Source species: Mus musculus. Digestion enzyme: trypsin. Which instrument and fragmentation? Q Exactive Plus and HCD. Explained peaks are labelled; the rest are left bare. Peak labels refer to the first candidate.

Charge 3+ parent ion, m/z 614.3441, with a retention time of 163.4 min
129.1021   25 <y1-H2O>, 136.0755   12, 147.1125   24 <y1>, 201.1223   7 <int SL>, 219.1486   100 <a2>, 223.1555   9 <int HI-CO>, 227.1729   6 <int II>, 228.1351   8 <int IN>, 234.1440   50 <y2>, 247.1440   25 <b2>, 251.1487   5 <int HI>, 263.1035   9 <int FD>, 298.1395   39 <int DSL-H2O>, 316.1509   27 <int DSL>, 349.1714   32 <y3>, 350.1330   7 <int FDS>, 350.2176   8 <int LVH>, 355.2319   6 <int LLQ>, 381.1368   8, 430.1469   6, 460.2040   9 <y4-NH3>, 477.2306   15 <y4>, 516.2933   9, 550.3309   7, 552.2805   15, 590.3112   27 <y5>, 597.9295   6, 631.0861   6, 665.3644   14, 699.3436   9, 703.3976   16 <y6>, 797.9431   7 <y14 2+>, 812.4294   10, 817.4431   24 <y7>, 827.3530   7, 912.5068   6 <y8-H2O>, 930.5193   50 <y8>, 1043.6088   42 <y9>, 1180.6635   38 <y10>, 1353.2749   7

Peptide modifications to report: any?
None.

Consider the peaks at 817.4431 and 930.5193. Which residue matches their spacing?
The residue matching the gap of 113.0762 is leucine or isoleucine (L/I), residue mass 113.0841.

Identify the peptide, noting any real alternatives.
VFDSLVHIINLLQDSK (confidence 0.99)

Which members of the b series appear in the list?
b2.

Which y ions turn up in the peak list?
y1, y2, y3, y4, y5, y6, y7, y8, y9, y10 and y14.

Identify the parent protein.
Dedicator of cytokinesis protein 4 (Dock4, P59764), residues 638 to 653.